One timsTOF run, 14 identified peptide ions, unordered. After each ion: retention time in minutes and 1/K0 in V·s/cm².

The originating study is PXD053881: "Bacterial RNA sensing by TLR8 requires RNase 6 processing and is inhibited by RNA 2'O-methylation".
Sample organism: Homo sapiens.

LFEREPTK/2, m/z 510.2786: 9.8 min, 1/K0 0.861
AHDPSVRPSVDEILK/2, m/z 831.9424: 37.8 min, 1/K0 1.058
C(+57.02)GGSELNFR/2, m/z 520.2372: 23.2 min, 1/K0 0.833
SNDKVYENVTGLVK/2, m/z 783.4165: 44.7 min, 1/K0 1.044
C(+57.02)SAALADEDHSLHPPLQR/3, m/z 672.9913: 34.0 min, 1/K0 0.914
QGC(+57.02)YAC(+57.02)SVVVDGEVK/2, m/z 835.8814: 40.2 min, 1/K0 1.052
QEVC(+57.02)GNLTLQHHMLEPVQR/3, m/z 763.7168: 43.2 min, 1/K0 0.918
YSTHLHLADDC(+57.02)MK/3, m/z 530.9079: 24.9 min, 1/K0 0.837
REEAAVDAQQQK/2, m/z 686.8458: 4.3 min, 1/K0 0.945
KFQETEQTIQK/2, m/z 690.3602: 9.7 min, 1/K0 0.951
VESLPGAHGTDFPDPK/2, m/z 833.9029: 39.7 min, 1/K0 1.049
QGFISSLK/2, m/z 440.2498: 35.3 min, 1/K0 0.796
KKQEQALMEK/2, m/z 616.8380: 3.0 min, 1/K0 0.879
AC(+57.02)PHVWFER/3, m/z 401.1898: 34.3 min, 1/K0 0.753